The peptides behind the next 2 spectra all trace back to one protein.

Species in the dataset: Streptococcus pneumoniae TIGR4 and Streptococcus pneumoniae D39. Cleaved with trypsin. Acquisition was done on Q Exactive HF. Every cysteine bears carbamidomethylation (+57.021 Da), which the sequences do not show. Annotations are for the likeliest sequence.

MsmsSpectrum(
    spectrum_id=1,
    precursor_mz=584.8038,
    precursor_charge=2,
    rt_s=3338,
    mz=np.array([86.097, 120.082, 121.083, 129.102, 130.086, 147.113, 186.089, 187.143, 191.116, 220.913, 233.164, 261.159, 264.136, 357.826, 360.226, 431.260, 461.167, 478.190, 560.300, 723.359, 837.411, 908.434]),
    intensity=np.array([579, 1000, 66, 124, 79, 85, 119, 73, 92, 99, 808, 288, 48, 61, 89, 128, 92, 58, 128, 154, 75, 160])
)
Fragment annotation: y1 (147.113), y3 (360.226), y4 (431.260), y5 (560.300), y6 (723.359), y7 (837.411), y8 (908.434), b2 (261.159), y1-H2O (129.102), y1-NH3 (130.086), a2 (233.164), internal-AN (186.089), internal-ANYE (478.190), L/I immonium (86.097), F immonium (120.082)
Sequence: LFANYEANVK (99%)

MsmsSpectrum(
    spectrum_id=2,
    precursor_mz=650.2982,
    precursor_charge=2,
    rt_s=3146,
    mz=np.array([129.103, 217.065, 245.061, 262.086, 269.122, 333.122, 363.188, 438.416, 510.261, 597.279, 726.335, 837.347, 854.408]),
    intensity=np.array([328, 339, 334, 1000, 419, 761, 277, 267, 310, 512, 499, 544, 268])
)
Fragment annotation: y3 (363.188), y4 (510.261), y5 (597.279), y6 (726.335), b2 (262.086), b3 (333.122), y1-H2O (129.103), y7-NH3 (837.347), b2-NH3 (245.061)
Sequence: M[+15.9949]NAIQESFTDK (99%)

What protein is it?
Aminopeptidase (pepC, A0A0H2ZR44, Streptococcus pneumoniae).

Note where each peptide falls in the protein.
MNAIQESFTDK (1-11), LFANYEANVK (12-21).

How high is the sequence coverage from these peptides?
They cover 21 of 444 residues (5%).